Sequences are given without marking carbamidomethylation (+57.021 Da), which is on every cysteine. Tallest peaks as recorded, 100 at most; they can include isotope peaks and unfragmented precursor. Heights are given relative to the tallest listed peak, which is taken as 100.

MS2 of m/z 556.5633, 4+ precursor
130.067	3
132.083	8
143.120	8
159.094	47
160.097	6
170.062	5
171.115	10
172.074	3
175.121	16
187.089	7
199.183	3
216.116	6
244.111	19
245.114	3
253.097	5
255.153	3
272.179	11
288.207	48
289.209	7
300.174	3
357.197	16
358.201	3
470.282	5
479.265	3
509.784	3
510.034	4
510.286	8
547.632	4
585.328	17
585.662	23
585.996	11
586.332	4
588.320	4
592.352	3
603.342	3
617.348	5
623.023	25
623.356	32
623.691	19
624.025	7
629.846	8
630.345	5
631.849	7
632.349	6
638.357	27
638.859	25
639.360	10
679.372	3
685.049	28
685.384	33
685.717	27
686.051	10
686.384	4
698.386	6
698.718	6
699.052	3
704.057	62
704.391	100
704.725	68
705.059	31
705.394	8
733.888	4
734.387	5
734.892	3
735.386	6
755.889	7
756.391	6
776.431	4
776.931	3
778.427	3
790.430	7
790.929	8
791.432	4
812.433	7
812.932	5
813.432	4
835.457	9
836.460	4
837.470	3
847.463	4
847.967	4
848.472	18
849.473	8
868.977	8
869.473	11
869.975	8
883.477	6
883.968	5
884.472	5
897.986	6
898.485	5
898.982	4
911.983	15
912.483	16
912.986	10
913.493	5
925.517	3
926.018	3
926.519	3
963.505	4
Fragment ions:
y1: 175.121
y2: 288.207
y5: 588.320
y6: 735.386
y7: 848.472
y8: 963.505
y10(2+): 638.357
y13(3+): 547.632
y14(3+): 585.328
y15(3+): 623.023
y16(3+): 685.049
y17(3+): 704.057
b2: 171.115
b3: 357.197
b4: 470.282
y10-NH3(2+): 629.846
y12-NH3(2+): 755.889
y13-NH3(2+): 812.433
y14-NH3(2+): 868.977
y15-NH3(2+): 925.517
a2: 143.120
internal-GN: 172.074
internal-GW-CO: 216.116
internal-GW: 244.111
internal-HD: 253.097
internal-WI-CO: 272.179
internal-WI: 300.174
internal-LIHD: 479.265
immonium W: 159.094
immonium W M+1: 160.097
internal-GW M+1: 245.114
y2 M+1: 289.209
b3 M+1: 358.201
y14(3+) M+1: 585.662
y14(3+) M+2: 585.996
y14(3+) M+3: 586.332
y15(3+) M+1: 623.356
y15(3+) M+2: 623.691
y15(3+) M+3: 624.025
y10-NH3(2+) M+1: 630.345
y10(2+) M+1: 638.859
y10(2+) M+2: 639.360
y16(3+) M+1: 685.384
y16(3+) M+2: 685.717
y16(3+) M+3: 686.051
y17(3+) M+1: 704.391
y17(3+) M+2: 704.725
y17(3+) M+3: 705.059
y12-NH3(2+) M+1: 756.391
y13-NH3(2+) M+1: 812.932
y13-NH3(2+) M+2: 813.432
y7 M+1: 849.473
y14-NH3(2+) M+1: 869.473
y14-NH3(2+) M+2: 869.975
y15-NH3(2+) M+1: 926.018
y15-NH3(2+) M+2: 926.519
Interpretation: LGWILIHDRRDIFGNEIR, almost certain
Modified residues: none
Molecular formula: C101H159N31O26
Mass error: +7.6 ppm
Cleavages seen: 12 of 17
Protein's organism: Homo sapiens
Order not fixed by the main ion series: I6-D8, G14-E16

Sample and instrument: The specimen is from Homo sapiens. The digestion used trypsin. Fragmentation = HCD.